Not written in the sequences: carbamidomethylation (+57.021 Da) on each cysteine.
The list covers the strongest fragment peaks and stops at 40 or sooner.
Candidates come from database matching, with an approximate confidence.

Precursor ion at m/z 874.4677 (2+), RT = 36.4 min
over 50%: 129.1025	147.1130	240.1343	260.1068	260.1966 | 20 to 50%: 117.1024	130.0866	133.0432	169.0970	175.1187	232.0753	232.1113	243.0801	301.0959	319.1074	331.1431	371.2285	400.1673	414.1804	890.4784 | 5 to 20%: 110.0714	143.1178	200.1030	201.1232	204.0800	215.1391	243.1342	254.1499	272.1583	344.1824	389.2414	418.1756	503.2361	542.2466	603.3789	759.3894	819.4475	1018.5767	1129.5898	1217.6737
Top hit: VCASLAQKASETLELK
Conf.: 99%
Other contenders: nothing close
Modified residues: only the fixed ones
Theoretical neutral mass: 1746.9186 Da
Share of listed intensity explained: 73%
Bonds covered: 10 of 15
Measured neutral mass: 1746.921 Da
Annotated peaks: 260.1068 is b2; 129.1025 is y1-18; 147.1130 is y1; 260.1966 is y2; 319.1074 is int. CAS; 301.0959 is int. CAS-18; 130.0866 is y1-17; 331.1431 is b3; 371.2285 is y3-18; 232.0753 is int. CA; 400.1673 is b4-18; 232.1113 is a2; 890.4784 is y8; 133.0432 is imm. C(cam); 254.1499 is int. ASL-18; 215.1391 is int. TL; 204.0800 is int. CA-28; 272.1583 is int. ASL; 819.4475 is y7; 418.1756 is b4; 201.1232 is int. SL; 1018.5767 is y9; 243.1342 is int. LE; 344.1824 is int. ETL; 1217.6737 is y11; 389.2414 is y3; 200.1030 is int. AQ

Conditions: The sample: run type: standard. Which fragmentation method? HCD. No biological sample was used; the peptides were synthesised.